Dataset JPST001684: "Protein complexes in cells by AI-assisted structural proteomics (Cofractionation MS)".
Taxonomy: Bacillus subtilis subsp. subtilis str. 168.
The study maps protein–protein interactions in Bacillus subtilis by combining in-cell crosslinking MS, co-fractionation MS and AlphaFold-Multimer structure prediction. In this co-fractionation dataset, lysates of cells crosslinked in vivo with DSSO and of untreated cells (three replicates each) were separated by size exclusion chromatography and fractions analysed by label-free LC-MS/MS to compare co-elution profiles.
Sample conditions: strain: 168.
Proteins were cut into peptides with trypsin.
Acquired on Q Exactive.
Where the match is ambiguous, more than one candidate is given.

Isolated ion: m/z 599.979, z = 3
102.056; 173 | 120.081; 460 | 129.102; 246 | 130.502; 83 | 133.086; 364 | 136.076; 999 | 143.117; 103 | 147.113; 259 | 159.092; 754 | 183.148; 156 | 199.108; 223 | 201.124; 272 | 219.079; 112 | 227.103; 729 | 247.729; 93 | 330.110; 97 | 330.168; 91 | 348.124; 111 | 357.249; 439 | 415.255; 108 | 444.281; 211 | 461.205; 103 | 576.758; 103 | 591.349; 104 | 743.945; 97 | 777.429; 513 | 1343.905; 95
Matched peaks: imm E (102.06); imm F (120.08); y1-H2O+ (129.10); imm Y (136.08); y1+ (147.11); imm W (159.09); b2+ (219.08); b3-H2O+ (330.11); internal SEI (330.17); b3+ (348.12); y3+ (357.25); y4+ (444.28); b4+ (461.21); y5+ (591.35); y6+ (777.43)
Candidate peptides: {"MSEIIYNGLWFSPLK": 0.99}
Modifications: none
Calculated monoisotopic mass: 1796.9171 Da
Share of listed intensity explained: 66%
Cleavages seen: 8 of 14
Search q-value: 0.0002
Precursor neutral mass: 1796.915 Da
Residues whose order the peaks leave open: M1-S2, I5-L9, P13-L14